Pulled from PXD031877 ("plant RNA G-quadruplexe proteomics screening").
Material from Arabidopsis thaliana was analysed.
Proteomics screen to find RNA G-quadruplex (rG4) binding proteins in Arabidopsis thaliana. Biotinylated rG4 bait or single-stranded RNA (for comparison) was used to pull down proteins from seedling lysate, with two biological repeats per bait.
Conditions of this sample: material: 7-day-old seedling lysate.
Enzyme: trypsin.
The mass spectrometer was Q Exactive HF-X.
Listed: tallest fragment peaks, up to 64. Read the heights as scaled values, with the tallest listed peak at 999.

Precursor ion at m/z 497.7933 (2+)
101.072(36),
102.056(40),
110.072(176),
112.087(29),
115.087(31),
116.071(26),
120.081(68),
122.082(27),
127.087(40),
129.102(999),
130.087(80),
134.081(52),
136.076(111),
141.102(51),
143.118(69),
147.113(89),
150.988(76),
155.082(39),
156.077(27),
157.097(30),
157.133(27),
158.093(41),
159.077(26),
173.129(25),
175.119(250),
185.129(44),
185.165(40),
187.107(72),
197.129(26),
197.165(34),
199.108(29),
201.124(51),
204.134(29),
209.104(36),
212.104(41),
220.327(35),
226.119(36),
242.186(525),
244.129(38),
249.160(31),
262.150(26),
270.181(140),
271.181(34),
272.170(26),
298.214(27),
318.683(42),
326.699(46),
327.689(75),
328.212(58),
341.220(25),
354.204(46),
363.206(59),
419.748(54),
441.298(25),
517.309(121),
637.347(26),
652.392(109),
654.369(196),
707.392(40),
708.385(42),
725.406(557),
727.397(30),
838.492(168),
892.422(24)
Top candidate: [+57.0215]-VLAHTQIR - medium
Annotation: imm Q = 101.072, imm H = 110.072, imm R-NH3 = 112.087, a1+ = 129.102, b1+ = 157.097, int(LA-CO) = 157.133, y1-NH3+ = 158.093, y1+ = 175.119, int(LA) = 185.129, int(AH) = 209.104, a2+ = 242.186, b2+ = 270.181, y5-H2O++ = 318.683, y5++ = 327.689, b3+ = 341.220, y6-H2O++ = 354.204, y6++ = 363.206, y7++ = 419.748, y4+ = 517.309, y5-NH3+ = 637.347, y5+ = 654.369, y6-NH3+ = 708.385, y6+ = 725.406, y7+ = 838.492